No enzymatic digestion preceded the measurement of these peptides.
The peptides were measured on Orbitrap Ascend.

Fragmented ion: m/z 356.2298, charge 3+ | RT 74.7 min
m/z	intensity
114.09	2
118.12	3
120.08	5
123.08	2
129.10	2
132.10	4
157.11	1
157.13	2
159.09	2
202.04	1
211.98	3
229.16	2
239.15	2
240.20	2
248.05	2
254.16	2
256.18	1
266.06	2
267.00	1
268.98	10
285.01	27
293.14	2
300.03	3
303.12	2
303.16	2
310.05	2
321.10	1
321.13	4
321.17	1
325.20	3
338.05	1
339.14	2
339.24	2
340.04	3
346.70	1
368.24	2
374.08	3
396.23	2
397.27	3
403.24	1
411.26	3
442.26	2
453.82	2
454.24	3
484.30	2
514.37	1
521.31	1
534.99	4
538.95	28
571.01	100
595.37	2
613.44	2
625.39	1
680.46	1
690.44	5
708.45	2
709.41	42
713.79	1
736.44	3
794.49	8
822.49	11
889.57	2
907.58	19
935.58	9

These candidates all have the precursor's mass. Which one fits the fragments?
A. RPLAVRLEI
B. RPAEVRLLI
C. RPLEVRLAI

RPAEVRLLI, choice B. How many b and y ions does each candidate match? 3 for A, 9 for B and 3 for C.

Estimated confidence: 99%
Fragment assignments: 114.09 y1-H2O, 132.10 y1, 254.16 b2, 325.20 b3, 346.70 b6-NH3^2, 454.24 b4, 514.37 y4, 613.44 y5, 709.41 b6, 822.49 b7, 907.58 a8, 935.58 b8